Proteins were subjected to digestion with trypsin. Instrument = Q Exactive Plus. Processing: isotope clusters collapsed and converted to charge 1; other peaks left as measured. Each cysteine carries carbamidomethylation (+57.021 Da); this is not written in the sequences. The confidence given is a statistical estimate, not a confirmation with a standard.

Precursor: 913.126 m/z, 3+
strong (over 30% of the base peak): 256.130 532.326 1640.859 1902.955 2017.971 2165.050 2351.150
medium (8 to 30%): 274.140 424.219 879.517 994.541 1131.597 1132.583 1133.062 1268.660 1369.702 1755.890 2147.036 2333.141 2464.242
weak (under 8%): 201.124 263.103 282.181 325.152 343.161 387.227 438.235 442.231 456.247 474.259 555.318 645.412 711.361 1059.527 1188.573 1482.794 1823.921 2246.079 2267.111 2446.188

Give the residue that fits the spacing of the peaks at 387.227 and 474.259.
The peaks are 87.032 apart, matching serine (S) with residue mass 87.032.

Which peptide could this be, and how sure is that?
SSVLSVFDFDGTLTHHDSFIPFLR [99%]

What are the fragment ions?
201.124 internal LS | 256.130 b3-H2O | 263.103 internal FD | 274.140 b3 | 387.227 b4 | 456.247 b5-H2O | 474.259 b5 | 532.326 y4 | 555.318 b6-H2O | 645.412 y5 | 879.517 y7 | 994.541 y8 | 1131.597 y9 | 1268.660 y10 | 1369.702 y11 | 1482.794 y12 | 1640.859 y14 | 1755.890 y15 | 1902.955 y16 | 2017.971 y17 | 2147.036 y18-H2O | 2165.050 y18 | 2333.141 y20-H2O | 2351.150 y20 | 2464.242 y21